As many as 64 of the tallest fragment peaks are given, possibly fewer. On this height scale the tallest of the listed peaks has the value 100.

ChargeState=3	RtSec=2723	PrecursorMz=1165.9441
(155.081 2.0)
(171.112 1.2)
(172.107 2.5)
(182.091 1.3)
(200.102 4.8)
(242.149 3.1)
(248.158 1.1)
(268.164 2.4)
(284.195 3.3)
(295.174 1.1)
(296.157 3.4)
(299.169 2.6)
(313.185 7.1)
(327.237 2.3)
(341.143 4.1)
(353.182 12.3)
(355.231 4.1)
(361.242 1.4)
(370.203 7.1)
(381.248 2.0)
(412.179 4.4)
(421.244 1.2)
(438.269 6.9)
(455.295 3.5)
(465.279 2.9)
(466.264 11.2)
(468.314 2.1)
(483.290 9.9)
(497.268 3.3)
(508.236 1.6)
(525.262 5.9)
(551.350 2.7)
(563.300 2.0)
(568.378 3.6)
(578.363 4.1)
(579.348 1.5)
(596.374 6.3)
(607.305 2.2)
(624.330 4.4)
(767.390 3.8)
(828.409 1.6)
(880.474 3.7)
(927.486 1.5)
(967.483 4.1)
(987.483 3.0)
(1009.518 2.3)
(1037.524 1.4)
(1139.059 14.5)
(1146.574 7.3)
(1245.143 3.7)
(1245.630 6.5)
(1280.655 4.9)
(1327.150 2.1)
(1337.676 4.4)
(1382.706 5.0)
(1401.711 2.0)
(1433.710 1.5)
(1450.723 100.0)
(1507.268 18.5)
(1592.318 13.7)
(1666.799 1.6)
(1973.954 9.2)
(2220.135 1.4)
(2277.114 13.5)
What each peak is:
  171.112 internal IG
  172.107 a2
  182.091 b2-H2O
  200.102 b2
  242.149 internal AIG
  248.158 y2
  284.195 internal IGL
  295.174 b3-H2O
  296.157 b3-NH3
  299.169 internal NAL
  313.185 b3
  341.143 internal PEN
  353.182 b4-NH3
  355.231 internal AIGL
  361.242 y3
  370.203 b4
  381.248 internal GLLP
  412.179 internal PENA
  455.295 a5
  465.279 b5-H2O
  466.264 b5-NH3
  483.290 b5
  525.262 internal PENAL
  563.300 y5
  568.378 a6
  578.363 b6-H2O
  579.348 b6-NH3
  596.374 b6
  624.330 internal PENALV
  767.390 y7
  880.474 y8
  987.483 y18^2
  1009.518 y9
  1139.059 y21^2
  1146.574 y10
  1245.143 y23^2
  1245.630 y11
  1280.655 y24^2
  1337.676 y25^2
  1382.706 y12
  1450.723 y27^2
  1507.268 y28^2
  1592.318 y30^2
  1973.954 y18
  2277.114 y21
First choice: QAIGLLPENALVGFVSFGTQAHVHELGFSDLTK
Confidence: 99%
Mods: none; Explained intensity: 88%; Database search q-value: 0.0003; Precursor neutral mass: 3494.810 Da; Order taken from the database: Q1-A2, P7-E8, L11-V12, G13-V15, S16-A21, G27-F28, S29-D30, T32-K33

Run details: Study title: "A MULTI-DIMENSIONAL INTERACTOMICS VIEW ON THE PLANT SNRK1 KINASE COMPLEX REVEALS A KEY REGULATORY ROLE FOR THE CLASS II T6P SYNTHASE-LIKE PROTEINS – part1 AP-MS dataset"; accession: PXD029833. The biological source of the sample is Arabidopsis thaliana. Digestion was done with trypsin.